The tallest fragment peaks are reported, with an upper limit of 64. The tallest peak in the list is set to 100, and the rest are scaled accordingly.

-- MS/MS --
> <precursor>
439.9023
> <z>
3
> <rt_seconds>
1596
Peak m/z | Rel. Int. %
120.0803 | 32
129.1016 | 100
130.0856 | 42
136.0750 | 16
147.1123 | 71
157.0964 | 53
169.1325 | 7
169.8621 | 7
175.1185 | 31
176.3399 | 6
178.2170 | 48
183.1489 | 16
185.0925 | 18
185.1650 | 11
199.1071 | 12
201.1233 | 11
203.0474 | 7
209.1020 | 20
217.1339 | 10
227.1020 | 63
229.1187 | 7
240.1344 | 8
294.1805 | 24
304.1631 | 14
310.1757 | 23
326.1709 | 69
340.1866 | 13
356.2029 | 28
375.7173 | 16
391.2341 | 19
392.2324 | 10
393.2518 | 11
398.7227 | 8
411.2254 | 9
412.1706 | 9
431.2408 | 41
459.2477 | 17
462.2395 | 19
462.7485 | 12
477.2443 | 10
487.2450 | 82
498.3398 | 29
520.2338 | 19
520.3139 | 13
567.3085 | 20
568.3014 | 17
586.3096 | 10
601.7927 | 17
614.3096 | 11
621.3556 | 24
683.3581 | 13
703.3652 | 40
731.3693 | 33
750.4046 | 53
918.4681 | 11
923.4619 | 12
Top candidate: SPPLHEHPLYK [99%]
Modified residues: none; Chemical formula: C62H92N16O16; Bond coverage: 5 of 10; Organism: Homo sapiens; Precursor neutral mass: 1316.685 Da; Residues whose order the peaks leave open: S1-P2, P3-L4, H5-H7, P8-L9
Fragment ions: 129.10 (y1-18) | 147.11 (y1) | 157.10 (a2) | 130.09 (y1-17) | 310.18 (y2) | 567.31 (y9^2) | 462.24 (y7^2) | 185.09 (b2) | 136.08 (imm Y) | 520.31 (y4) | 923.46 (y7) | 477.24 (int PLHE)
Likely co-fragmented peptide: RQAMPFK, 2+, precursor 439.24. Ions: 294.18 (y2) | 356.20 (b3) | 391.23 (y3) | 487.25 (b4) | 731.37 (b6)

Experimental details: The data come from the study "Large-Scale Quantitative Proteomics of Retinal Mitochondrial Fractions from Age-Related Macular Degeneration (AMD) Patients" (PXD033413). Species sampled: Homo sapiens. The sample: material: retinal pigment epithelium, organelle-enriched fraction; clinical group: no AMD (Minnesota Grading System stage 1). The enzyme used for digestion was trypsin. The peptides were measured on Orbitrap Fusion Lumos.